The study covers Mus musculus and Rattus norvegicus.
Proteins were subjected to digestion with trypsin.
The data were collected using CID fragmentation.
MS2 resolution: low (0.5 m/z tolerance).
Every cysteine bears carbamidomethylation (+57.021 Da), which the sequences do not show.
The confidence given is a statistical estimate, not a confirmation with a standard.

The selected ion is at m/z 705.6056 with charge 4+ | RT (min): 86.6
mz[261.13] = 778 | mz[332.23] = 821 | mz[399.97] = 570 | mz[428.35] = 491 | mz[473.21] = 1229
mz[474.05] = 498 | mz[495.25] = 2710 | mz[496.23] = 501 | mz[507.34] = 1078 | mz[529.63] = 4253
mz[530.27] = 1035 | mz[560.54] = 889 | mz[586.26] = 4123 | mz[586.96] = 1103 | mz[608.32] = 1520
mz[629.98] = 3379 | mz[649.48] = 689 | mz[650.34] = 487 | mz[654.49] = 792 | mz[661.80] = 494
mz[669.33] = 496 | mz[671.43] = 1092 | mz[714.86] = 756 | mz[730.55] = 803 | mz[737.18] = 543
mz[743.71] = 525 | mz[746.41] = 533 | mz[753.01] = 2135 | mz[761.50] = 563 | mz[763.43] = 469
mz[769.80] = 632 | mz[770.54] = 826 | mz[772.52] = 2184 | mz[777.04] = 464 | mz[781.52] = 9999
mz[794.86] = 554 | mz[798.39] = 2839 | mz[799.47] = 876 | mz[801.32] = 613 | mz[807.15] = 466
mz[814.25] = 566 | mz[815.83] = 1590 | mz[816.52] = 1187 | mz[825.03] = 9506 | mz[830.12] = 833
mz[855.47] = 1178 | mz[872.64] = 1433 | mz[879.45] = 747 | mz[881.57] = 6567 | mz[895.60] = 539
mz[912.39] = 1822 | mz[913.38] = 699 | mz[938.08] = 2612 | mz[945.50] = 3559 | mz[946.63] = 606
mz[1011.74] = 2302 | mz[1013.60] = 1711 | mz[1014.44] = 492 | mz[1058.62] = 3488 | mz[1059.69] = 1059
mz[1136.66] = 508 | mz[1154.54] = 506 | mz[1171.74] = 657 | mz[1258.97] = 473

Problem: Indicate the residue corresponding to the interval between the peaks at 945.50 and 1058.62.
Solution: Here the gap is 113.12, a match for leucine or isoleucine (L/I) with its residue mass of 113.08.

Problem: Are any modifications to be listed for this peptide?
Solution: The answer is no.

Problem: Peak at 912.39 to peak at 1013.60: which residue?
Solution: A residue mass of 101.05, that of threonine (T), matches the observed gap of 101.21.

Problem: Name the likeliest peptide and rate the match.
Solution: IACLAGIVFILSGLCSMTGCSLYANK
Conf.: 0.99

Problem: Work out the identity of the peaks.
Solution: 261.13 -> y2, 332.23 -> y3, 495.25 -> y4, 608.32 -> y5, 855.47 -> y7, 428.35 -> y7++, 912.39 -> y8, 1013.60 -> y9, 507.34 -> y9++, 753.01 -> y13++, 781.52 -> y14++, 825.03 -> y15++, 881.57 -> y16++, 938.08 -> y17++, 1011.74 -> y18++, 586.26 -> b6, 798.39 -> b8, 945.50 -> b9, 473.21 -> b9++, 1058.62 -> b10, 1171.74 -> b11, 629.98 -> b12++, 714.86 -> b14++, 794.86 -> b15++, 772.52 -> y14-H2O++, 815.83 -> y15-H2O++, 649.48 -> b13-H2O++, 671.43 -> a7, 770.54 -> a8, 496.23 -> y4 M+1, 799.47 -> b8 M+1, 913.38 -> y8 M+1, 946.63 -> b9 M+1, 1014.44 -> y9 M+1, 1059.69 -> b10 M+1

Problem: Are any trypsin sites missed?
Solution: No.

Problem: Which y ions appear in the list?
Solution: y2, y3, y4, y5, y7, y8, y9, y13, y14, y15, y16, y17 and y18.

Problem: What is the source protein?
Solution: Claudin-10 (Cldn10, Q9Z0S6, Mus musculus), residues 116 to 141.